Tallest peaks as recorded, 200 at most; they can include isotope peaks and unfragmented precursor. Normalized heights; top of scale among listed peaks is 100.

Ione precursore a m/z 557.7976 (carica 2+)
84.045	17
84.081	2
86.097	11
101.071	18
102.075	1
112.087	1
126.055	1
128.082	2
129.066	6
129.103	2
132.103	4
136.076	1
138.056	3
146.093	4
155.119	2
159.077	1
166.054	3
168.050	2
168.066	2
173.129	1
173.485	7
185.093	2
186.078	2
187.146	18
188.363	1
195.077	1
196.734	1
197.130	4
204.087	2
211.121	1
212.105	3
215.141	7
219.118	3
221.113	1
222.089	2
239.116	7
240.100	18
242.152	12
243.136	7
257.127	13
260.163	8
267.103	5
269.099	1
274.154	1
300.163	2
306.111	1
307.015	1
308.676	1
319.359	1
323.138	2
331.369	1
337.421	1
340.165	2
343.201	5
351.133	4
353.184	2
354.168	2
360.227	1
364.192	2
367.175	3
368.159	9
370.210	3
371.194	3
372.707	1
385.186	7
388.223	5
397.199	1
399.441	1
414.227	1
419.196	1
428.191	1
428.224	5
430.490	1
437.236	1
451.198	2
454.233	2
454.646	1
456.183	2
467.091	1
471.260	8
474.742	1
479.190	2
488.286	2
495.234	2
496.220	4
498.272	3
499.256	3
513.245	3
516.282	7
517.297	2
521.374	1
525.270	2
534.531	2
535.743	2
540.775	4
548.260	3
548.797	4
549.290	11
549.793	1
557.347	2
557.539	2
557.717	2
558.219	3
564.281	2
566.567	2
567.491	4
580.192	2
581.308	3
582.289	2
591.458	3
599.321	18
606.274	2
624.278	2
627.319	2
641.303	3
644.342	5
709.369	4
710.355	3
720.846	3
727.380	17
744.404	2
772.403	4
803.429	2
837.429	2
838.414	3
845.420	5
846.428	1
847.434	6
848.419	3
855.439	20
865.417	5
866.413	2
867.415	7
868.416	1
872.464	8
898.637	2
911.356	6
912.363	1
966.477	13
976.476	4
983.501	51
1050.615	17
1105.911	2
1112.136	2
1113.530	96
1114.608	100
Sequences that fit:
- QQQLTQQQL	0.50
- TLQQQQQQL	0.40
Different peptides fit this precursor.
Neutral mass: 1113.581 Da
Identified fragments (best match): 84.045 [imm Q-NH3]; 86.097 [imm L/I]; 101.071 [a1]; 102.075 [a1 iso1]; 132.103 [y1]; 239.116 [b2-H2O]; 240.100 [b2-NH3]; 242.152 [y2-H2O]; 243.136 [y2-NH3]; 257.127 [b2]; 260.163 [y2]; 343.201 [int(QLT)]; 367.175 [b3-H2O]; 368.159 [b3-NH3]; 370.210 [y3-H2O]; 371.194 [y3-NH3]; 385.186 [b3]; 388.223 [y3]; 471.260 [int(QQLT)]; 498.272 [b4]; 499.256 [y4-NH3]; 516.282 [y4]; 548.797 [precursor-H2O(2+)]; 549.290 [precursor-NH3(2+)]; 549.793 [precursor-NH3(2+) iso1]; 581.308 [b5-H2O]; 582.289 [b5-NH3]; 599.321 [b5]; 709.369 [b6-H2O]; 710.355 [b6-NH3]; 727.380 [b6]; 837.429 [b7-H2O]; 838.414 [b7-NH3]; 855.439 [b7]; 966.477 [b8-NH3]; 983.501 [b8]

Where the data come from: Sample source (organism): Homo sapiens. Recorded for this sample: run type: fraction series; strain: SK-N-MC expressing HLA-A*02:01; material: cells; health: Ewing sarcoma; treatment: untreated; extract: HLA class I peptides (bb7.2 immunoprecipitation); fraction: 10. No protease was used to prepare these peptides. The instrument used was Orbitrap Fusion.